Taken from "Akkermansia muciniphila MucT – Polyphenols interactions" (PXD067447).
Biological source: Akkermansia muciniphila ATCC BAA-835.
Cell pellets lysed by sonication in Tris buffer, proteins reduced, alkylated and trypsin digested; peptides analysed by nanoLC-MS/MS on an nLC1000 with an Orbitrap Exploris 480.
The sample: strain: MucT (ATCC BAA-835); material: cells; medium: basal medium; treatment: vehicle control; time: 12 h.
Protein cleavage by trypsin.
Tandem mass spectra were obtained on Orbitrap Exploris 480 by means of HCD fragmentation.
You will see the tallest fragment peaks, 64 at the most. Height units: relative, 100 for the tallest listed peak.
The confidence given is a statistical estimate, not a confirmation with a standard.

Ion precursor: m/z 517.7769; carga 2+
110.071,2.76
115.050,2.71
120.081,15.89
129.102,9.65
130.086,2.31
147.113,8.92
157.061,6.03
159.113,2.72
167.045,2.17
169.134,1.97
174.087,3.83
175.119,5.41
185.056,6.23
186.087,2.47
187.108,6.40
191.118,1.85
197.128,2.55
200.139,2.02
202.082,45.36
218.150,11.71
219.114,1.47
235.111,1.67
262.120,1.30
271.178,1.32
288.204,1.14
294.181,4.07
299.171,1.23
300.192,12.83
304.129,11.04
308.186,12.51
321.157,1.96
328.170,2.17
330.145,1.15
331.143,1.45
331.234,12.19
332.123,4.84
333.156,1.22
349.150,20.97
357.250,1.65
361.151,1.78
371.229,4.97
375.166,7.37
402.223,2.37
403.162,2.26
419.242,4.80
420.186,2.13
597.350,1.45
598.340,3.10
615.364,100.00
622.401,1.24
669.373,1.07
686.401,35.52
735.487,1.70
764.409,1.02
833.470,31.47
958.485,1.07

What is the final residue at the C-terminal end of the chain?
Arginine, written R.

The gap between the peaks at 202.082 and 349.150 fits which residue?
Observed 147.068, residue mass 147.068, matched to phenylalanine (F).

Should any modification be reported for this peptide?
No, none.

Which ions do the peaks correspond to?
y1 = 175.119; y2 = 288.204; y3 = 419.242; y5 = 615.364; y5 2+ = 308.186; y6 = 686.401; y7 = 833.470; b2 = 202.082; b3 = 349.150; b4 = 420.186; y2-NH3 = 271.178; y5-NH3 = 598.340; y6-NH3 = 669.373; b2-NH3 = 185.056; b3-H2O = 331.143; b3-NH3 = 332.123; b4-NH3 = 403.162; a2 = 174.087; a3 = 321.157; int(PV-CO) = 169.134; int(FA-CO) = 191.118; int(PV) = 197.128; int(FA) = 219.114; int(NF) = 262.120; int(PVM) = 328.170; int(NFA) = 333.156; imm F = 120.081

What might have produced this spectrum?
SNFAPVMLR
Est. probability: 99%

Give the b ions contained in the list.
b2, b3 and b4.

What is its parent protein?
Serine/threonine protein kinase (Amuc_0196, B2UM91), residues 40 to 48.